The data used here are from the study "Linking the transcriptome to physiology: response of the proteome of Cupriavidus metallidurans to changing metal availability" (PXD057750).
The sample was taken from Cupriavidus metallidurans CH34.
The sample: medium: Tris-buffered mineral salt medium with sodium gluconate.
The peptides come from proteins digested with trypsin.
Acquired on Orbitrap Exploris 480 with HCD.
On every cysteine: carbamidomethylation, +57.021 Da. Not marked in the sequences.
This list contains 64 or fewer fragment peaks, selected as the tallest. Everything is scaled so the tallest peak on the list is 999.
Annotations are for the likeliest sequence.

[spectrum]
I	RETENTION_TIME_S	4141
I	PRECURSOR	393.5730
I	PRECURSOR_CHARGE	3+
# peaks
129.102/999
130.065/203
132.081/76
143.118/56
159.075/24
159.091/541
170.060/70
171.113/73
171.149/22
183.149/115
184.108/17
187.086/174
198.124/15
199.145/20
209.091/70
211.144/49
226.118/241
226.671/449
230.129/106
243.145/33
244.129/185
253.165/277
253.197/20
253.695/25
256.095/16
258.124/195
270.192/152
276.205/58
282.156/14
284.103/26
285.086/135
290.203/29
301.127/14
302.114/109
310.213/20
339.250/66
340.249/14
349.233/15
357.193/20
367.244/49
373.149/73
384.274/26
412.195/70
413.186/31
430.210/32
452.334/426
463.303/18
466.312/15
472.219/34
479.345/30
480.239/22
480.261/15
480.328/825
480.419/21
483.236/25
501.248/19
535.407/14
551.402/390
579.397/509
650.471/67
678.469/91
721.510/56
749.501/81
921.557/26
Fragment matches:
y2 +N(-nh3)K: 244.129
y3 +W: 430.210
y4 +A: 501.248
b2 +LR: 270.192
b3 +P: 367.244
b4 +I: 480.328
b5 +V: 579.397
b5++: 290.203
b6 +V: 678.469
b7 +A: 749.501
y1-H2O: 129.102
y2-H2O: 226.118
y3-H2O: 412.195
y3-NH3: 413.186
y4-H2O: 483.236
b2-NH3: 253.165
b3-H2O: 349.233
b4-NH3: 463.303
a3: 339.250
a4: 452.334
a5: 551.402
a6: 650.471
a7: 721.510
internal PIV: 310.213
internal VAW: 357.193
internal RPIV: 466.312
immonium W: 159.091
Peptide call: LRPIVVAWN(-nh3)K, medium
Neutral mass: 1177.697 Da